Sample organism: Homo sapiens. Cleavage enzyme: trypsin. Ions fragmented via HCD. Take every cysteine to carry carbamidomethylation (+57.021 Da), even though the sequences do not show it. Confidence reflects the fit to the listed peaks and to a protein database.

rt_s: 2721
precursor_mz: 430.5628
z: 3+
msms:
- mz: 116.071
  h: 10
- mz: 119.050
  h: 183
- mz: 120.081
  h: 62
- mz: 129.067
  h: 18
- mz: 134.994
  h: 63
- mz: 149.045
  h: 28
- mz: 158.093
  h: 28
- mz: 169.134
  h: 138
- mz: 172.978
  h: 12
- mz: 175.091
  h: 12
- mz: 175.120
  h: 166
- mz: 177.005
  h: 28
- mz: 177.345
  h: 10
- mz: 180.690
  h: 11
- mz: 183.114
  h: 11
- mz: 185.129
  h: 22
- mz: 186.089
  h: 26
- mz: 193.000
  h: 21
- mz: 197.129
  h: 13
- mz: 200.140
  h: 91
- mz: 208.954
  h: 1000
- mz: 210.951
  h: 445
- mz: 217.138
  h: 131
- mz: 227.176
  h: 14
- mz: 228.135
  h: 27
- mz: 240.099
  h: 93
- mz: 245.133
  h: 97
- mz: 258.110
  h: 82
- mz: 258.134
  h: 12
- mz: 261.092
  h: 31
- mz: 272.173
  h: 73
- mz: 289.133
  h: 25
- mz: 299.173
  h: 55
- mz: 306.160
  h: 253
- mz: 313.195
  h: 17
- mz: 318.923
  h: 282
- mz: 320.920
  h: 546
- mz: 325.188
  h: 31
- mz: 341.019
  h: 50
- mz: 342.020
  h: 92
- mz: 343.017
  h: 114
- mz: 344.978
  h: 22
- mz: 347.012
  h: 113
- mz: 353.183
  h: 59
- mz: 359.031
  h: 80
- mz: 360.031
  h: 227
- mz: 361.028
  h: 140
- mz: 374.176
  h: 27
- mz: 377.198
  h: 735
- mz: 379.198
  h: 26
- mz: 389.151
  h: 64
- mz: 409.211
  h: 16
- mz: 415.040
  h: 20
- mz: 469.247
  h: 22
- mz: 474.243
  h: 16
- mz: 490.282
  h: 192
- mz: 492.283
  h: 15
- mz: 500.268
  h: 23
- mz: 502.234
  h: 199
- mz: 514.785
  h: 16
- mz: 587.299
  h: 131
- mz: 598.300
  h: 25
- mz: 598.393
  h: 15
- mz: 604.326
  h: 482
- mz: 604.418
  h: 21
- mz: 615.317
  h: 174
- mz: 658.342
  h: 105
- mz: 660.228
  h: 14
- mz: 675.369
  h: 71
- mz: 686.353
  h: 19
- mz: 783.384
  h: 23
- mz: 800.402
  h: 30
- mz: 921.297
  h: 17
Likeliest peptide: LMEQLANLAMR
Match confidence: 50%
Runners-up: LMEQLANIAMR - 50%
Fragment assignments for the first candidate:
377.198 y3
604.326 y5
306.160 y2
502.234 b4
490.282 y4
615.317 b5
175.120 y1
587.299 y5-NH3
217.138 a2
658.342 y6-NH3
245.133 b2
675.369 y6
389.151 internal MEQ
299.173 internal LAN
800.402 b7
158.093 y1-NH3
374.176 b3
289.133 y2-NH3
686.353 b6
474.243 a4